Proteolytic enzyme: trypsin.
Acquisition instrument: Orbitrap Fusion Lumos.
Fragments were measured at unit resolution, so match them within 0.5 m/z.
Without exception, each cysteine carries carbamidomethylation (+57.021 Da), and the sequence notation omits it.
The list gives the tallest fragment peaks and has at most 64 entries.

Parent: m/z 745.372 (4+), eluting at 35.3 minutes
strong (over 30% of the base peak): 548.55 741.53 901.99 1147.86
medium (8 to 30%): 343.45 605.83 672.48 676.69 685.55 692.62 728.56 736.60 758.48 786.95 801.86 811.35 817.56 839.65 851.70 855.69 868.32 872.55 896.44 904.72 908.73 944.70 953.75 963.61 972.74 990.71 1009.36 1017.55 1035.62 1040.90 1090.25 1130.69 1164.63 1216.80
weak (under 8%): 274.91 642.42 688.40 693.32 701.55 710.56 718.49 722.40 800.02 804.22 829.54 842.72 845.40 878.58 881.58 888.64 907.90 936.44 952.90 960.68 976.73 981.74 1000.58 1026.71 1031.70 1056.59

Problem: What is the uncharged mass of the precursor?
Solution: 2977.459 Da [(m/z − 1.00728) × 4].

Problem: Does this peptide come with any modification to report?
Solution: No, there is none to report.

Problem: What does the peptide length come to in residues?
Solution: A total of 25 residues.

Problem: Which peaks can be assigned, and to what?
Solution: 274.91 y4++, 343.45 y5++, 548.55 y4+, 605.83 y15+++, 685.55 y5+, 718.49 a6+, 728.56 b6-H2O+, 736.60 y12++, 786.95 y13++, 811.35 b21+++, 817.56 b7+, 851.70 y14++, 944.70 y24+++, 963.61 y16-H2O++, 972.74 y16++, 1000.58 y8+, 1017.55 b9-H2O+, 1031.70 b18-H2O++, 1035.62 b9+, 1040.90 b18++, 1090.25 b19++, 1147.86 b20++, 1164.63 b10+

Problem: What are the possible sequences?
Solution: FEAIREAFAELETERGETVDHPLYR (99%)